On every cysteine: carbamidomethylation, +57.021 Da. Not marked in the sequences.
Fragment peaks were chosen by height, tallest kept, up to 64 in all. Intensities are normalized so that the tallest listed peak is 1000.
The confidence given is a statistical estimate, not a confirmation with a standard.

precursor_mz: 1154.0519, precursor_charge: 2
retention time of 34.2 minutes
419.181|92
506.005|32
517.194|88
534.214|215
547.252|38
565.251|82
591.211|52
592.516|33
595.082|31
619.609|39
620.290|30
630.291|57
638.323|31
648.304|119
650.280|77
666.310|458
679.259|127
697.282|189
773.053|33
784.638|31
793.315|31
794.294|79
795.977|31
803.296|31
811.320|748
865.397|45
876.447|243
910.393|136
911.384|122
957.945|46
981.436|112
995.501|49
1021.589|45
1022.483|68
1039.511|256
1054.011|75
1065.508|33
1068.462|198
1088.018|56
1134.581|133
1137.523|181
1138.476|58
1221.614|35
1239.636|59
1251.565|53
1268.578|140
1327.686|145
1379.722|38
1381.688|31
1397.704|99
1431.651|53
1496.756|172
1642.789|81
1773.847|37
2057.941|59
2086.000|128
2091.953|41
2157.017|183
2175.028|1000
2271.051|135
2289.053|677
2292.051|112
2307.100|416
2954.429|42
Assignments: 419.181 y4 | 534.214 y5 +D | 697.282 y6 +Y | 811.320 y7 +N | 910.393 y8 +V | 981.436 y9 +A | 1068.462 y10 +S | 1268.578 y12 +LS | 1431.651 y13 +Y | 565.251 b6 | 666.310 b7 +T | 876.447 b9 +PL | 1039.511 b10 +Y | 1239.636 b12 +LS | 1397.704 b14 +SA | 1496.756 b15 +V | 1773.847 b17 +NY | 2175.028 b21 | 517.194 y5-NH3 | 679.259 y6-H2O | 793.315 y7-H2O | 794.294 y7-NH3 | 1138.476 y11-NH3 | 1251.565 y12-NH3 | 547.252 b6-H2O | 648.304 b7-H2O | 1134.581 b11-H2O | 1221.614 b12-H2O | 2086.000 b20-H2O | 2157.017 b21-H2O
Possible sequences:
#1 VYGSGTTPLYLSSAVNYDTNAN: 99%
Calculated mass: 2306.0703 Da; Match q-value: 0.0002; Taxon: Phytophthora nicotianae; Measured neutral mass: 2306.089 Da

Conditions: The sample was prepared from Phytophthora nicotianae. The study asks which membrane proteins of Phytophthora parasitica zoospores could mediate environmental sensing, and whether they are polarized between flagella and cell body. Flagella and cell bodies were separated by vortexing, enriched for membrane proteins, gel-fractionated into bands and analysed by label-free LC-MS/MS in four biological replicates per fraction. Experimental condition: material: zoospore cell body membrane fraction; time: zoospore stage; medium: V8 liquid medium, then 2% water agar for 7 days, zoospores released in water; extract: membrane-enriched (Mem-PER), SDS-PAGE gel band in-gel tryptic digest. enzyme=trypsin. The peptides were measured on timsTOF Pro.